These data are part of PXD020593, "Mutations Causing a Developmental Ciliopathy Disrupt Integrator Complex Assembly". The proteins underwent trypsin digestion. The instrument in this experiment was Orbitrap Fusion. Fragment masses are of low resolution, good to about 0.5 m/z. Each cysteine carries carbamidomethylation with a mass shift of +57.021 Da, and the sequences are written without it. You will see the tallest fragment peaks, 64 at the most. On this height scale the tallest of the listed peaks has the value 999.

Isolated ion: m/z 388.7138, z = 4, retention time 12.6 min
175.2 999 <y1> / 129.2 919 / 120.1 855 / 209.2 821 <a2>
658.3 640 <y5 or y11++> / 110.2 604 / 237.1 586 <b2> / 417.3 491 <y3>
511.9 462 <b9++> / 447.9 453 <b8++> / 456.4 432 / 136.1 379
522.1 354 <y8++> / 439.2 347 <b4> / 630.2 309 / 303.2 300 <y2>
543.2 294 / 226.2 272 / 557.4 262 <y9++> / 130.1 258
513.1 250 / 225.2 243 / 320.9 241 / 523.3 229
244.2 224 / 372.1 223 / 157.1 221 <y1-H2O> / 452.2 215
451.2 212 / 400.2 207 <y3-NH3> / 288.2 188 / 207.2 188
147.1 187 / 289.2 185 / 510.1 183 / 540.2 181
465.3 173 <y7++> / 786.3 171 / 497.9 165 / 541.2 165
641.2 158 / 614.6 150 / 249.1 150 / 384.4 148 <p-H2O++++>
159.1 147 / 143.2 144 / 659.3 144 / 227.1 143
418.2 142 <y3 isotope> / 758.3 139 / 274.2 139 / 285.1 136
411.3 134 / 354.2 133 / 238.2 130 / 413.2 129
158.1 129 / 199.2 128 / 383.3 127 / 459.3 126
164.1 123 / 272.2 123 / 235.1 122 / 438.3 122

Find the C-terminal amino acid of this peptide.
R = arginine.

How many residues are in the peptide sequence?
Residue count: 13.

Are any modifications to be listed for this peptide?
None to report.

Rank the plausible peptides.
HVSDAIRDQLNKR
Probability: 0.99

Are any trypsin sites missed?
2 missed: after R7 and K12.

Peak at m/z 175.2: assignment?
It is y1 at m/z 175.2: the last residue (R), charge 1+.